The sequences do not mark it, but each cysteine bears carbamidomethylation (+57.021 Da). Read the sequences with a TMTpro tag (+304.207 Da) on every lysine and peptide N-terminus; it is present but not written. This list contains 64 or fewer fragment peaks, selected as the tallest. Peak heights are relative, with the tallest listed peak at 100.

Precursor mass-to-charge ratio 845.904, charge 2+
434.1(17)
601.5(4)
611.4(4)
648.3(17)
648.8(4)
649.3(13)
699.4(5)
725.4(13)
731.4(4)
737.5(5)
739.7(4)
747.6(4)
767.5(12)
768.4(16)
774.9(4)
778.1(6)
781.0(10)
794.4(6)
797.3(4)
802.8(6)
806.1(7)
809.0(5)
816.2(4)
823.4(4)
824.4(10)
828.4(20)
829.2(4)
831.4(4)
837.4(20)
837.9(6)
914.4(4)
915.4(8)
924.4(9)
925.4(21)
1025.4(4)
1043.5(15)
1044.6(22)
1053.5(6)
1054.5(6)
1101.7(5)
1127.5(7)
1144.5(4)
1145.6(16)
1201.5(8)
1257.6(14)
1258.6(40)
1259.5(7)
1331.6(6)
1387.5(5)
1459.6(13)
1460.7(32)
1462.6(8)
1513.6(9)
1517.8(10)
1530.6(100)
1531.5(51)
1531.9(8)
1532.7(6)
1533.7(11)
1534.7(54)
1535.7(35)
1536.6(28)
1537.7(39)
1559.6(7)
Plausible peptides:
  EGFEFETWEGR, probability 0.90
PTMs: only the fixed ones
Chemical formula: C71[13C]7H108N16[15N]2O24
Share of listed intensity explained: 14%
Backbone bonds with an ion: 7 of 10
Protein's organism: Streptomyces formicae
Order not fixed by the main ion series: G2-F3, W8-E9, G10-R11
Fragment ions:
434.1 b1
648.3 y5
767.5 b4
914.4 b5
924.4 y7
1025.4 b6-H2O
1043.5 b6
1053.5 y8
1127.5 b7-NH3
1144.5 b7
1257.6 y10
1459.6 b9

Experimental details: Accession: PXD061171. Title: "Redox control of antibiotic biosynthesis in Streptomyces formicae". Origin (species): Streptomyces formicae. Experimental condition: material: whole-cell biomass; medium: SFM agar; time: 5 days growth. The enzyme used for digestion was trypsin. Precursors were fragmented using CID; instrument: Orbitrap Eclipse. Low-resolution MS/MS; allow 0.5 m/z on fragment masses.